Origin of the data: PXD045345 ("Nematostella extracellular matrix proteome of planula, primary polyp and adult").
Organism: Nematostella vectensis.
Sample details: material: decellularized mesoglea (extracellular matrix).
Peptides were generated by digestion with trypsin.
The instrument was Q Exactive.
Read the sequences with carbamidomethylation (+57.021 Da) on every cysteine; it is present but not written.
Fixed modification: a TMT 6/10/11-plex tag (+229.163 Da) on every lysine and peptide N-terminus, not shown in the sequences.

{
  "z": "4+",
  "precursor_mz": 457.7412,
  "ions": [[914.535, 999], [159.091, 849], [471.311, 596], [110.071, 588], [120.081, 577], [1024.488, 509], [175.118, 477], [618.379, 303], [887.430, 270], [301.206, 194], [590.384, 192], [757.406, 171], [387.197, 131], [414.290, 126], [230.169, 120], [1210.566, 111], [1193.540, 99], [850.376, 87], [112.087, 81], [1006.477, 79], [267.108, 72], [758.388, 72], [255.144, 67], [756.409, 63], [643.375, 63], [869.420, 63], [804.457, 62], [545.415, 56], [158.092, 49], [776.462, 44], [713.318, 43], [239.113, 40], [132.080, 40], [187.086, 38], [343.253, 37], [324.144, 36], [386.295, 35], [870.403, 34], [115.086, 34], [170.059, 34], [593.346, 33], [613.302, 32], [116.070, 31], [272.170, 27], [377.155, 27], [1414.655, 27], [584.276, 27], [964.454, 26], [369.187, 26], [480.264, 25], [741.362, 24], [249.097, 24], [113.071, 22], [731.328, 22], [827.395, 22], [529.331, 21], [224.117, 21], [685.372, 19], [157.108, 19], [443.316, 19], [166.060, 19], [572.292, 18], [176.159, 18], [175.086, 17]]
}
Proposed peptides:
- AIGFWHEQSRPDR | moderate, 70%
- ALGFWHEQSRPDR | very weak, 30%
I/L variants: identical fragment masses.
Observed mass: 1826.936 Da
Annotation for the first candidate:
110.071  imm. H
112.087  imm. R-NH3
120.081  imm. F
157.108  y1-H2O
158.092  y1-NH3
159.091  imm. W
175.118  y1
230.169  cleaved tag
239.113  HE-CO internal
249.097  HE-H2O internal
267.108  HE internal
301.206  b1
324.144  WH internal
369.187  y3-H2O
386.295  a2
387.197  y3
414.290  b2
443.316  a3
471.311  b3
590.384  a4
613.302  y5-NH3
618.379  b4
741.362  y6-NH3
758.388  y6
776.462  a5
804.457  b5
869.420  y7-H2O
870.403  y7-NH3
887.430  y7
1006.477  y8-H2O
1024.488  y8
1193.540  y9-NH3
1210.566  y9
1414.655  y11